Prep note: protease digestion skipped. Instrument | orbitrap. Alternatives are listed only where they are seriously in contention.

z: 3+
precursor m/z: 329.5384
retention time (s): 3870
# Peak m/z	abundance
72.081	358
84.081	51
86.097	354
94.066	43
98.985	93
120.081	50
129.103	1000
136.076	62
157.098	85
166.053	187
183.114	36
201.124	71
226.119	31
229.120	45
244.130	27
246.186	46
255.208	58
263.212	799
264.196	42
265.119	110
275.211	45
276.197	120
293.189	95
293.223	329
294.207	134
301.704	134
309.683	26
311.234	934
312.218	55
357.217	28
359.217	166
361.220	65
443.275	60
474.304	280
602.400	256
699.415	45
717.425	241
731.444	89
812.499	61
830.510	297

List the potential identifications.
1. GVLDKLRSV	99%

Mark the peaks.
361.220 -> y3 +RSV, 474.304 -> y4 +L, 602.400 -> y5 +K, 301.704 -> y5^2, 717.425 -> y6 +D, 359.217 -> y6^2, 830.510 -> y7 +L, 157.098 -> b2 +GV, 293.189 -> y5-NH3^2, 699.415 -> y6-H2O, 812.499 -> y7-H2O, 129.103 -> a2, 201.124 -> internal LD-CO, 229.120 -> internal LD, 244.130 -> internal DK, 357.217 -> internal LDK, 72.081 -> immonium V, 84.081 -> immonium K-NH3, 86.097 -> immonium L/I

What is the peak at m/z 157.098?
The identity of the m/z 157.098 peak is b2: the first 2 residues (GV), charge 1+.